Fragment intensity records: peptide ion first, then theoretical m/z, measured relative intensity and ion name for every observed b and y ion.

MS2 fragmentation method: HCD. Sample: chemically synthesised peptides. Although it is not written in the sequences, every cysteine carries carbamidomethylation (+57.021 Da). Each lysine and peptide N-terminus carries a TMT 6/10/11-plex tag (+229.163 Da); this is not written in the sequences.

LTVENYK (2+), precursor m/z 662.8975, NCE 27
343.254 ... 100 [b1]
376.276 ... 38 [y1]
444.302 ... 46 [b2]
539.339 ... 22 [y2]
543.370 ... 34 [b3]
653.382 ... 44 [y3]
672.413 ... 43 [b4]
782.425 ... 34 [y4]
786.456 ... 16 [b5]
881.493 ... 22 [y5]
949.519 ... 8 [b6]
982.541 ... 49 [y6]

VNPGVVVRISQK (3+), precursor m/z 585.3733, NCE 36
252.671 ... 3 [y2++]
329.239 ... 63 [b1]
376.276 ... 43 [y1]
430.779 ... 5 [y5++]
443.282 ... 60 [b2]
480.314 ... 6 [y6++]
504.334 ... 18 [y2]
525.835 ... 34 [b8++]
529.848 ... 5 [y7++]
591.366 ... 65 [y3]
597.356 ... 31 [b4]
607.893 ... 8 [y9++]
625.893 ... 3 [b10++]
656.419 ... 69 [y10++]
689.922 ... 8 [b11++]
696.424 ... 55 [b5]
704.450 ... 45 [y4]
713.441 ... 100 [y11++]
795.493 ... 26 [b6]
894.561 ... 5 [b7]
1311.831 ... 3 [y10]

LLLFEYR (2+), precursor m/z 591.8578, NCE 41
175.119 ... 64 [y1]
338.182 ... 100 [y2]
343.254 ... 52 [b1]
456.338 ... 72 [b2]
467.225 ... 6 [y3]
569.422 ... 80 [b3]
614.293 ... 10 [y4]
716.491 ... 38 [b4]
727.377 ... 14 [y5]
840.461 ... 22 [y6]
845.533 ... 31 [b5]